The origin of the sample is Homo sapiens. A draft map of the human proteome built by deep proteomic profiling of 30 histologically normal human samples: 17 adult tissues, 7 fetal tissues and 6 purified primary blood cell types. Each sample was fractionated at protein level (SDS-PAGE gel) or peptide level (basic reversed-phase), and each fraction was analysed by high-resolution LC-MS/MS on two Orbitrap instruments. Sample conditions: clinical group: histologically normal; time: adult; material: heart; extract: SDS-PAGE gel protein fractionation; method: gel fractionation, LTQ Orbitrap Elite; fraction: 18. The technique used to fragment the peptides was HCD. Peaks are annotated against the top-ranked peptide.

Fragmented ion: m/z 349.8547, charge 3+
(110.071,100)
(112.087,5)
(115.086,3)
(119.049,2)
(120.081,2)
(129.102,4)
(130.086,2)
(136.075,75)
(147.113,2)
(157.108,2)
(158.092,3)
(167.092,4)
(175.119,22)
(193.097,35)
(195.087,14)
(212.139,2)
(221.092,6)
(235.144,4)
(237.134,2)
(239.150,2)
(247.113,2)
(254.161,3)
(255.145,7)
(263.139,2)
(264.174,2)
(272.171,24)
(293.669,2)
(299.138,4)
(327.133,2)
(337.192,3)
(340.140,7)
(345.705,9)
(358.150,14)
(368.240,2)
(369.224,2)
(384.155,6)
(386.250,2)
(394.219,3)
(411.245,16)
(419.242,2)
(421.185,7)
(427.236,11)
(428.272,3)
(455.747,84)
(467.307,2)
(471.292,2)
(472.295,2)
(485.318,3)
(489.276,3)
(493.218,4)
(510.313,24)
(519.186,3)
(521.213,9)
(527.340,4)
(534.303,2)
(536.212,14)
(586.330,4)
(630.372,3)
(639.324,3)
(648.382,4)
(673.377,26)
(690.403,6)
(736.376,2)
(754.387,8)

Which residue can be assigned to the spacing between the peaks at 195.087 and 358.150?
The residue mass of tyrosine (Y) is 163.063, which matches the gap of 163.063.

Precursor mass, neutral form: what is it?
Evaluating 3 × (m/z − 1.00728) gives 1046.542 Da.

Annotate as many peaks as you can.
[(110.071, "immonium H"), (112.087, "immonium R-NH3"), (136.075, "immonium Y"), (157.108, "y1-H2O"), (158.092, "y1-NH3"), (167.092, "a2"), (175.119, "y1"), (193.097, "internal GY-CO"), (195.087, "b2"), (221.092, "internal GY"), (235.144, "internal YV-CO"), (254.161, "y2-H2O"), (255.145, "y2-NH3"), (263.139, "internal YV"), (264.174, "y4++"), (272.171, "y2"), (299.138, "internal YY-CO"), (327.133, "internal YY"), (337.192, "y5-NH3++"), (340.140, "b3-H2O"), (345.705, "y5++"), (358.150, "b3"), (384.155, "internal GYY"), (411.245, "y3-NH3"), (419.242, "internal YVR"), (427.236, "y6++"), (428.272, "y3"), (455.747, "y7++"), (493.218, "a4"), (510.313, "y4-NH3"), (521.213, "b4"), (527.340, "y4"), (673.377, "y5-NH3"), (690.403, "y5")]

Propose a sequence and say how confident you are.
{"HGYYVRPR": "very high, 99%"}